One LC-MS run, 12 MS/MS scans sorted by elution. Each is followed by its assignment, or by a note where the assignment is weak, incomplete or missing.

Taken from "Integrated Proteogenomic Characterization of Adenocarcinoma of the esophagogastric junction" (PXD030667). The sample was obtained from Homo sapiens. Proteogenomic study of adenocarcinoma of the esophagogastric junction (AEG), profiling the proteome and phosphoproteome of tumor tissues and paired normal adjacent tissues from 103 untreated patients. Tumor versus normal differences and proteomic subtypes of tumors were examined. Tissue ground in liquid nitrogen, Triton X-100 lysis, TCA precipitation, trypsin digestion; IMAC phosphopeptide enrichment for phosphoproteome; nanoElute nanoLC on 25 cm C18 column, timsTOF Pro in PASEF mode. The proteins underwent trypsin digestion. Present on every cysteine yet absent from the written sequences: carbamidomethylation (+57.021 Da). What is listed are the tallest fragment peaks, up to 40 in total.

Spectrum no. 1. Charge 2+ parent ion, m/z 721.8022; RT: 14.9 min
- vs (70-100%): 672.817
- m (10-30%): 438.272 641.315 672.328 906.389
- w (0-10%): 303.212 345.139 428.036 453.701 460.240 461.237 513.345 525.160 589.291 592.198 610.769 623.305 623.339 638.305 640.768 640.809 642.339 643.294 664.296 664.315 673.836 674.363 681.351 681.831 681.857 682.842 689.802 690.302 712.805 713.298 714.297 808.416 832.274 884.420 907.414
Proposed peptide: S(+79.97)QEDM(+15.99)NEPLKR (90%)
Precursor mass error: -0.7 ppm; Protein's organism: Homo sapiens
Peak labels: 303.212 y2 | 513.345 y4 | 638.305 y10²⁺ | 672.817 precursor-H3PO4²⁺ | 689.802 precursor-CH4SO²⁺ | 690.302 precursor-CH4SO²⁺ isotope | 712.805 precursor-H2O²⁺ | 713.298 precursor-NH3²⁺ | 832.274 b7-H3PO4

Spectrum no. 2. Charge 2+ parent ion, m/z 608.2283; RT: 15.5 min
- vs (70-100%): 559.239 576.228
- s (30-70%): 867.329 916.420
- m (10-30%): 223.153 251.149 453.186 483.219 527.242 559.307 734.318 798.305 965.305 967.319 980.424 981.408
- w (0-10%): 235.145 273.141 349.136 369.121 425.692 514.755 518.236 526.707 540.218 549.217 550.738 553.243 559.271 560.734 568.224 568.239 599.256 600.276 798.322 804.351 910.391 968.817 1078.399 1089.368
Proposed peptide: HLS(+79.97)SEEMM(+15.99)R (50%); else HLS(+79.97)SEEM(+15.99)MR (45%)
The peaks do not settle the modification site.
Peak labels for the first candidate: 223.153 a2 | 251.149 b2 | 453.186 y3 | 518.236 y4-CH4SO | 559.239 precursor-H3PO4²⁺ | 576.228 precursor-CH4SO²⁺ | 798.305 y6 | 867.329 y7-H3PO4 | 965.305 y7 | 980.424 y8-H3PO4 | 1078.399 y8

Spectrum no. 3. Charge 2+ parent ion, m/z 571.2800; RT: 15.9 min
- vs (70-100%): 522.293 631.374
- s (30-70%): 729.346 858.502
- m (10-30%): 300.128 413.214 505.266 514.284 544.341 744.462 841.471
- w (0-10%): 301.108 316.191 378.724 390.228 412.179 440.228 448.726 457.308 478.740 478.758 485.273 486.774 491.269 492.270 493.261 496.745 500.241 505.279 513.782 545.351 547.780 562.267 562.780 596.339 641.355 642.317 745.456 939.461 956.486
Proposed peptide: ANNLSSLS(+79.97)KK (90%); else ANNLSS(+79.97)LSKK (10%)
The peaks do not settle the modification site.
Precursor mass error: -7.5 ppm; Protein's organism: Homo sapiens
Peak labels for the first candidate: 300.128 b3 | 316.191 y6-H3PO4²⁺ | 413.214 b4 | 457.308 y4-H3PO4 | 478.740 y8²⁺ | 486.774 y9-H3PO4²⁺ | 500.241 b5 | 522.293 precursor-H3PO4²⁺ | 544.341 y5-H3PO4 | 562.267 precursor-H2O²⁺ | 562.780 precursor-NH3²⁺ | 631.374 y6-H3PO4 | 642.317 y5 | 729.346 y6 | 744.462 y7-H3PO4 | 858.502 y8-H3PO4 | 939.461 y8-NH3 | 956.486 y8

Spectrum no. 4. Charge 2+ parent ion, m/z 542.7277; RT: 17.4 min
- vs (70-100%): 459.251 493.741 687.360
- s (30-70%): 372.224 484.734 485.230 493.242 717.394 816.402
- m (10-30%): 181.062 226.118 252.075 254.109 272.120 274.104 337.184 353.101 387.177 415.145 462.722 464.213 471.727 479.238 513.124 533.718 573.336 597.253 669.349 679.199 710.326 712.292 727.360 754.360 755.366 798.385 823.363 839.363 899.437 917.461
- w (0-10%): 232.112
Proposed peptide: S(+79.97)TEDLSPQK (90%); else ST(+79.97)EDLSPQK (5%)
The peaks do not settle the modification site.
Precursor mass error: -7.1 ppm; Protein's organism: Homo sapiens
Peak labels for the first candidate: 226.118 internal PQ | 372.224 y3 | 415.145 b4-H3PO4 | 459.251 y4 | 493.741 precursor-H3PO4²⁺ | 513.124 b4 | 533.718 precursor-H2O²⁺ | 669.349 y6-H2O | 687.360 y6 | 798.385 y7-H2O | 816.402 y7 | 899.437 y8-H2O | 917.461 y8

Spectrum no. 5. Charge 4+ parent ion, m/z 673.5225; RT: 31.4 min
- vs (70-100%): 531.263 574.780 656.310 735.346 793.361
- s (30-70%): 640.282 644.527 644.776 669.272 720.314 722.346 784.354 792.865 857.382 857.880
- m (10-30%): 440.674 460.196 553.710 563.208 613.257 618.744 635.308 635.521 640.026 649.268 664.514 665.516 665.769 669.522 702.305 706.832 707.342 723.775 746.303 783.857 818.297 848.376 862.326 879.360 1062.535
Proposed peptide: EKTYS(+79.97)ECEDGTYSPEISWHHR (40%); else EKT(+79.97)YSECEDGTYSPEISWHHR (30%); else EKTY(+79.97)SECEDGTYSPEISWHHR (30%)
The peaks do not settle the modification site.
Protein's organism: Homo sapiens
Peak labels for the first candidate: 440.674 b7-H3PO4²⁺ | 531.263 y8²⁺ | 574.780 y9²⁺ | 635.308 y4 | 656.310 y10²⁺ | 669.272 precursor-NH3⁴⁺ | 669.522 precursor-NH3⁴⁺ isotope | 706.832 y11²⁺ | 720.314 b6-H3PO4 | 722.346 y5 | 735.346 y12²⁺ | 783.857 y13-H2O²⁺ | 784.354 y13-NH3²⁺ | 792.865 y13²⁺ | 793.361 y13²⁺ isotope | 818.297 b6 | 848.376 y14-H2O²⁺ | 857.382 y14²⁺ | 857.880 y14²⁺ isotope

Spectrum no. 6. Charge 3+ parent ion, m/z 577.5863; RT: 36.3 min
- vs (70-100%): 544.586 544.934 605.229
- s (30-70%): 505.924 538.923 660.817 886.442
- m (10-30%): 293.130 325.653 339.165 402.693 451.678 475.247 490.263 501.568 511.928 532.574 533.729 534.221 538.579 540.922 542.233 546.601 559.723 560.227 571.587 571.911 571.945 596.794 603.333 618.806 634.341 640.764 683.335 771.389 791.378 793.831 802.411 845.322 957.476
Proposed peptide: SRS(+79.97)PHEAGFCVYLK (55%); else S(+79.97)RSPHEAGFCVYLK (35%)
The peaks do not settle the modification site.
Protein's organism: Homo sapiens
Peak labels for the first candidate: 451.678 b8²⁺ | 544.934 precursor-H3PO4³⁺ | 571.587 precursor-H2O³⁺ | 571.911 precursor-NH3³⁺ | 605.229 b10²⁺ | 660.817 y11²⁺ | 845.322 b7 | 886.442 y7 | 957.476 y8

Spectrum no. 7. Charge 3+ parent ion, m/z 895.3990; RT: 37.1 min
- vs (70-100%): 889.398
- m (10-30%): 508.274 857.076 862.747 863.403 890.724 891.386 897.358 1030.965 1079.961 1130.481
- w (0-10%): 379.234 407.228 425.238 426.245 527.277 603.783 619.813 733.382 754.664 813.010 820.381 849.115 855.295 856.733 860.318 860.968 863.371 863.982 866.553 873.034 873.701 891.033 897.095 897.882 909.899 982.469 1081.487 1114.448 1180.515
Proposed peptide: EPVVTPQDLEGPGRAES(+79.97)KES(+79.97)VGSR (20%); else EPVVTPQDLEGPGRAES(+79.97)KESVGS(+79.97)R (20%); else EPVVTPQDLEGPGRAESKES(+79.97)VGS(+79.97)R (20%)
The peaks do not settle the modification site.
Peak labels for the first candidate: 407.228 b4-H2O | 425.238 b4 | 508.274 b5-H2O | 733.382 b7-H2O | 862.747 precursor-H3PO4³⁺ | 889.398 precursor-H2O³⁺ | 909.899 y16²⁺ | 1030.965 y19-H3PO4²⁺ | 1079.961 y19²⁺ | 1081.487 y20-H3PO4²⁺ | 1130.481 y20²⁺

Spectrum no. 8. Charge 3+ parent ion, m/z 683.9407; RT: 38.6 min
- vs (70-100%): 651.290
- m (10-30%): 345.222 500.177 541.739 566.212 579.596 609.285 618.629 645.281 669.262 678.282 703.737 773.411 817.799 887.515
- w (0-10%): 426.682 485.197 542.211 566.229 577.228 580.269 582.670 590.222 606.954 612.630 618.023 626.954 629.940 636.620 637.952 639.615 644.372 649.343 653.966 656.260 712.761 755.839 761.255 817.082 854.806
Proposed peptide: TDKCTHS(+79.97)S(+79.97)SIEDLALGR (15%); else TDKCTHS(+79.97)SS(+79.97)IEDLALGR (15%); else TDKCTHSS(+79.97)S(+79.97)IEDLALGR (15%); else TDKCT(+79.97)HSS(+79.97)SIEDLALGR (10%)
The peaks do not settle the modification site.
Peak labels for the first candidate: 345.222 y3 | 582.670 b9²⁺ | 590.222 b10-H3PO4²⁺ | 644.372 y6 | 651.290 precursor-H3PO4³⁺ | 678.282 precursor-NH3³⁺ | 703.737 b11²⁺ | 761.255 b12²⁺ | 773.411 y7 | 817.799 b13²⁺

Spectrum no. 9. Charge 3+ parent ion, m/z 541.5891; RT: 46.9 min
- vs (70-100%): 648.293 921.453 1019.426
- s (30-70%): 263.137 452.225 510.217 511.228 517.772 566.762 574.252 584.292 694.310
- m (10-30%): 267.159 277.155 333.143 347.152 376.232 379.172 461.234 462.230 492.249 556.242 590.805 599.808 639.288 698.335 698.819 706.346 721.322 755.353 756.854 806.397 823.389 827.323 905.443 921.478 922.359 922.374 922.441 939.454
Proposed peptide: IDVYLPLHS(+79.97)SQDR (60%); else IDVYLPLHSS(+79.97)QDR (35%)
The peaks do not settle the modification site.
Protein's organism: Homo sapiens
Peak labels for the first candidate: 263.137 internal VY | 277.155 internal YL | 461.234 y8-H3PO4²⁺ | 510.217 y8²⁺ | 517.772 y9-H3PO4²⁺ | 566.762 y9²⁺ | 574.252 y5-H3PO4 | 639.288 y10-H2O²⁺ | 648.293 y10²⁺ | 706.346 y12-H3PO4²⁺ | 921.453 y8-H3PO4 | 922.374 y7 | 1019.426 y8

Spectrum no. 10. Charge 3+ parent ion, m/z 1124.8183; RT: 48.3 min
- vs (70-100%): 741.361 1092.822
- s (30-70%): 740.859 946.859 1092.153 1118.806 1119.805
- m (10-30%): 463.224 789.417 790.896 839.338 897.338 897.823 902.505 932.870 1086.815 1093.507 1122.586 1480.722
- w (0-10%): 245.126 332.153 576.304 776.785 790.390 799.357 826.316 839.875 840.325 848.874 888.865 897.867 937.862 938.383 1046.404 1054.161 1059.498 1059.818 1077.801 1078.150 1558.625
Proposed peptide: KKPS(+79.97)TDEQTS(+79.97)SAEEDVPTCGYLNVLSNSR (15%); else KKPS(+79.97)TDEQTSS(+79.97)AEEDVPTCGYLNVLSNSR (15%); else KKPSTDEQTS(+79.97)S(+79.97)AEEDVPTCGYLNVLSNSR (15%); else KKPST(+79.97)DEQTS(+79.97)SAEEDVPTCGYLNVLSNSR (5%)
The peaks do not settle the modification site.
Peak labels for the first candidate: 245.126 y2-NH3 | 463.224 y4 | 576.304 y5 | 740.859 y13²⁺ | 741.361 y13²⁺ isotope | 789.417 y7 | 790.390 y14²⁺ | 790.896 y14²⁺ isotope | 897.338 b15²⁺ | 897.867 b16-H3PO4²⁺ | 902.505 y8 | 937.862 b16-H2O²⁺ | 946.859 b16²⁺ | 1092.153 precursor-H3PO4³⁺ | 1118.806 precursor-H2O³⁺ | 1122.586 y10 | 1480.722 y13 | 1558.625 y27²⁺

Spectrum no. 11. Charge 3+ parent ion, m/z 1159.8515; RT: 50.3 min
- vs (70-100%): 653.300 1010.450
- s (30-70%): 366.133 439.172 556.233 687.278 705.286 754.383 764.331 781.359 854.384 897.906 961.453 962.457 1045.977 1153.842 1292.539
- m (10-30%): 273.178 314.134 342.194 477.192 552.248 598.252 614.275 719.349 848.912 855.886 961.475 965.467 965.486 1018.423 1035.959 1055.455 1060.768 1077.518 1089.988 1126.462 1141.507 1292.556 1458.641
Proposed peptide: EPSYPMPVQETQAPESPGENSEQALQTLS(+79.97)PR (90%)
Precursor mass error: -3.3 ppm; Protein's organism: Homo sapiens
Peak labels: 314.134 b3 | 342.194 y6-H3PO4²⁺ | 439.172 y3 | 477.192 b4 | 552.248 y4 | 556.233 b5-H2O | 653.300 y5 | 687.278 b6-H2O | 705.286 b6 | 764.331 y6-NH3 | 781.359 y6 | 961.475 y18-H3PO4²⁺ | 965.486 y8 | 1010.450 y18²⁺ | 1045.977 y19²⁺ | 1141.507 b10-NH3 | 1153.842 precursor-H2O³⁺ | 1458.641 b13

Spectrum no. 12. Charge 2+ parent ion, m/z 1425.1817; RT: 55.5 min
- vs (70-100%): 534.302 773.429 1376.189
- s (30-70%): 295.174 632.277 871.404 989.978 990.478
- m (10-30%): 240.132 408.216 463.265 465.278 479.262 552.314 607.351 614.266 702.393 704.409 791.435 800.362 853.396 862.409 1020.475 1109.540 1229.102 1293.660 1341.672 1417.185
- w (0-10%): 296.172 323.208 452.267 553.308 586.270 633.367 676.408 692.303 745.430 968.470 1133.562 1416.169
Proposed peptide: S(+79.97)PKPAAPAAPPFSSSSGVLGTGLCELDR (90%)
Precursor mass error: +0.8 ppm; Protein's organism: Homo sapiens
Peak labels: 240.132 internal PAA | 295.174 b3-H3PO4 | 323.208 internal PKP | 463.265 b5-H3PO4 | 465.278 internal PKPAA | 479.262 internal PAAPAA | 534.302 b6-H3PO4 | 614.266 b6-H2O | 632.277 b6 | 692.303 y5 | 702.393 b8-H3PO4 | 773.429 b9-H3PO4 | 800.362 b8 | 853.396 b9-H2O | 862.409 y7 | 871.404 b9 | 968.470 b10 | 989.978 y19²⁺ | 990.478 y19²⁺ isotope | 1020.475 y9 | 1109.540 y22²⁺ | 1133.562 y10 | 1229.102 y25²⁺ | 1341.672 y27²⁺ | 1376.189 precursor-H3PO4²⁺ | 1416.169 precursor-H2O²⁺